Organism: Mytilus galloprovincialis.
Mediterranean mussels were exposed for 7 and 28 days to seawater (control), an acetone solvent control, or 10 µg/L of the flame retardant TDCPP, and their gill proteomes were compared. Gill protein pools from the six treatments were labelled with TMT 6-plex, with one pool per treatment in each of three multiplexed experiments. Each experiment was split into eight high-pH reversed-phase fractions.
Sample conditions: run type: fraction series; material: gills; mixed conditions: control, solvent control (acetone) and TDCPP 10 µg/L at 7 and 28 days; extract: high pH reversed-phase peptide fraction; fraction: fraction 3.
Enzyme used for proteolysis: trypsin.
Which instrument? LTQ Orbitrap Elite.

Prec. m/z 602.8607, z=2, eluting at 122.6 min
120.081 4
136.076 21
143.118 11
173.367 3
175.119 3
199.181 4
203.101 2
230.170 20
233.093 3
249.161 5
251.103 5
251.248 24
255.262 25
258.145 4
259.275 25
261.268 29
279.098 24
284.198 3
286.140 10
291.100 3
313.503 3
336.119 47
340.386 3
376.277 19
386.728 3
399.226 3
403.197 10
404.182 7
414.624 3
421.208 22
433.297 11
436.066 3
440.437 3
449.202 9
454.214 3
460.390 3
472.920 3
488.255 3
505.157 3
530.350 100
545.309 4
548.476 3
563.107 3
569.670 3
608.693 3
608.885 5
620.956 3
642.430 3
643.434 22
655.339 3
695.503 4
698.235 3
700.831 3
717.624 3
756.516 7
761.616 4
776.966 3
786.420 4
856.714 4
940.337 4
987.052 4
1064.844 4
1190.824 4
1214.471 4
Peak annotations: 136.08 imm(Y), 230.17 intact tag, 251.10 a2, 279.10 b2, 284.20 int. GII, 286.14 int. DGI, 336.12 b3, 376.28 y1, 399.23 int. DGII, 421.21 a4, 433.30 y2, 449.20 b4, 530.35 y3, 643.43 y4, 756.52 y5
Best match: YDGIILPGK[+229.1629], 0.99
Modifications: a TMT 6/10/11-plex tag on K9 | Formula: C54[13C]4H94N11[15N]O15 | Monoisotopic mass: 1203.7066 Da | Precursor error: +0.2 ppm | Matched intensity: 54% | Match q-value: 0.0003 | Protein: Large subunit ribosomal protein L11e (MGAL_10B041348, A0A8B6DFD0) | Position in protein: 169-177 | Taxon: Mytilus galloprovincialis | Neutral mass: 1203.707 Da | Residues the ladder does not order: Y1-D2